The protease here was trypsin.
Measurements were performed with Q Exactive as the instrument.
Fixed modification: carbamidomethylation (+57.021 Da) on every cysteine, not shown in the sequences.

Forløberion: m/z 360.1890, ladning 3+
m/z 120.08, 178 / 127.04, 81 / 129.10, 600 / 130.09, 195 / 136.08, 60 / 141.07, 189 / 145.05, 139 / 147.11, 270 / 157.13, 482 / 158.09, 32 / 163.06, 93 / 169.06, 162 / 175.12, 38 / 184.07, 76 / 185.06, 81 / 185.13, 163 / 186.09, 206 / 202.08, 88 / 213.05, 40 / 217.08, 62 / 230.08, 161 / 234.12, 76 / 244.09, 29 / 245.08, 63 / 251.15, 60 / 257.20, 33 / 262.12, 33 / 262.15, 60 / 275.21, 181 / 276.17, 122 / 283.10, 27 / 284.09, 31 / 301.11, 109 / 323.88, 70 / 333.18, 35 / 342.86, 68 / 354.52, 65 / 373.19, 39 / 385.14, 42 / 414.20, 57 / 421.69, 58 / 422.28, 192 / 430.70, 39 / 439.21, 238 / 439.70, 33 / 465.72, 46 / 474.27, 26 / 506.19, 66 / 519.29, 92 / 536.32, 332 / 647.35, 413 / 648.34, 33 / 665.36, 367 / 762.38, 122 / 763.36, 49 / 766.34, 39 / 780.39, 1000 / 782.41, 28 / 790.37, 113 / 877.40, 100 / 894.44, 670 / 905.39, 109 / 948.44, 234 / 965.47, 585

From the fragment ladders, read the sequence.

The precursor ion at m/z 360.1890 carries charge 3+, so its neutral mass is 1077.545 Da.

y series, read from the C-terminus, beginning at water plus a proton (19.018):
y1 147.11: +128.09 = K
y2 275.21: +128.10 = K
y3 422.28: +147.07 = F
y4 536.32: +114.04 = N
y5 665.36: +129.04 = E
y6 780.39: +115.03 = D
y7 894.44: +114.05 = N
y8 965.47: +71.03 = A
Gap between the last y ion and the whole peptide (MH+): 113.08 = L/I

The b series goes from the N-terminus, and its starting value is a proton (1.007):
b2 185.13: +184.12 = tentatively A + L/I, order unknown
b4 414.20: +229.07 = tentatively D + N, order unknown

So the match is LANDENFKK, and its mass works out to 1077.545 Da. Note that the steps do not separate L from I.

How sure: 99%
Peaks accounted for:
- 120.08: imm(F)
- 129.10: y1-H2O
- 130.09: y1-NH3
- 147.11: y1
- 157.13: a2
- 158.09: int AN-CO
- 185.13: b2
- 186.09: int AN
- 202.08: int ND-CO
- 217.08: int DE-CO
- 230.08: int ND
- 234.12: int NF-CO
- 244.09: int EN
- 245.08: int DE
- 257.20: y2-H2O
- 262.12: int NF
- 275.21: y2
- 276.17: int FK
- 301.11: int AND
- 333.18: y5++
- 414.20: b4
- 422.28: y3
- 439.21: y7-NH3++
- 506.19: int DENF
- 519.29: y4-NH3
- 536.32: y4
- 647.35: y5-H2O
- 648.34: y5-NH3
- 665.36: y5
- 762.38: y6-H2O
- 763.36: y6-NH3
- 780.39: y6
- 877.40: y7-NH3
- 894.44: y7
- 948.44: y8-NH3
- 965.47: y8